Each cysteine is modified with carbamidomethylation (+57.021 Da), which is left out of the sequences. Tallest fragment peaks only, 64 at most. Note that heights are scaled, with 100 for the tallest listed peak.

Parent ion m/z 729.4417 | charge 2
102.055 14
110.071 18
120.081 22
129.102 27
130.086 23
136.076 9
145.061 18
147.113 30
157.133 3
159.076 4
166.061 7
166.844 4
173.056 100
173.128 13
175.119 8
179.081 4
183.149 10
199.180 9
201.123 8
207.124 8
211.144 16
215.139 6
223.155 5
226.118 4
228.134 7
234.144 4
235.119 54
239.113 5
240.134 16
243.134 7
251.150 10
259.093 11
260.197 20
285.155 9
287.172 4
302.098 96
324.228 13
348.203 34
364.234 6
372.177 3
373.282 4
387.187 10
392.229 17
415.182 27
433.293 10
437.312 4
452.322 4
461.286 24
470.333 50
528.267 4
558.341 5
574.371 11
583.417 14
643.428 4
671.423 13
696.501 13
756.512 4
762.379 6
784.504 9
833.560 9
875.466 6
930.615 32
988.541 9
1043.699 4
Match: [+43.0058]-EELLPHLLPLLK (confidence 99%)
Calculated monoisotopic mass: 1456.8654 Da; Share of listed intensity explained: 78%; Bonds covered: 11 of 11; Organism: Homo sapiens; Precursor neutral mass: 1456.869 Da; Order not shown by the fragments: none
Fragment annotation:
immonium E	102.055
immonium H	110.071
y1-H2O	129.102
y1-NH3	130.086
a1	145.061
y1	147.113
b1	173.056
LP-CO internal	183.149
PH-CO internal	207.124
LP internal	211.144
EL-CO internal	215.139
HL-CO internal	223.155
PH internal	235.119
EL internal	243.134
HL internal	251.150
y2	260.197
b2	302.098
LLP internal	324.228
LPH internal	348.203
HLL internal	364.234
y3	373.282
a3	387.187
b3	415.182
LLPL internal	437.312
y4-H2O	452.322
LLPH internal	461.286
y4	470.333
b4	528.267
PHLLP internal	558.341
y5	583.417
PHLLPL internal	671.423
y6	696.501
b6	762.379
y7	833.560
b7	875.466
y8	930.615
b8	988.541
y9	1043.699

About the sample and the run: Derived from Homo sapiens. The sample: clinical group: histologically normal; time: adult; material: CD4+ T cells; extract: basic reversed-phase peptide fractionation; method: basic reversed-phase fractionation, LTQ Orbitrap Velos; fraction: 02. The proteins had been digested by trypsin. The fragments were produced by HCD.